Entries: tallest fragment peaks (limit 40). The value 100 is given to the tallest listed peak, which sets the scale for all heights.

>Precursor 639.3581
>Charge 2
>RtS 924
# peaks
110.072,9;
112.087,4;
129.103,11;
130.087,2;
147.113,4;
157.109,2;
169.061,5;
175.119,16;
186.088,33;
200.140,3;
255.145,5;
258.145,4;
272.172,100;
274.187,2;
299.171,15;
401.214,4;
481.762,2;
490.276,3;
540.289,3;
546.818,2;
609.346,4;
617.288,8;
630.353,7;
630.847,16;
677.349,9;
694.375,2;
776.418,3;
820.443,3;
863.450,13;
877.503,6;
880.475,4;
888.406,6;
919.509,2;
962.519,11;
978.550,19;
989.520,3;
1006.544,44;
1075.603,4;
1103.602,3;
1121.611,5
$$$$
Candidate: GQIVSVHREPR (99%)
Chemical formula: C54H92N20O16; Matched intensity: 86%; Order taken from the database: G1-Q2, S5-V6, H7-R8
Ions assigned:
immonium H: 110.072
immonium R-NH3: 112.087
y1-H2O: 157.109
b2-NH3: 169.061
y1: 175.119
b2: 186.088
y2-NH3: 255.145
y2: 272.172
b3: 299.171
y3: 401.214
y8-NH3++: 481.762
y8++: 490.276
y4-NH3: 540.289
y9++: 546.818
p-H2O++: 630.353
p-NH3++: 630.847
y5-NH3: 677.349
y5: 694.375
y6-NH3: 776.418
y7-NH3: 863.450
b8: 877.503
y7: 880.475
y8-NH3: 962.519
a9: 978.550
b9-NH3: 989.520
b9: 1006.544
y9-NH3: 1075.603
b10: 1103.602

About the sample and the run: Cleaved with trypsin. Mass spectrometer used: Q Exactive HF-X.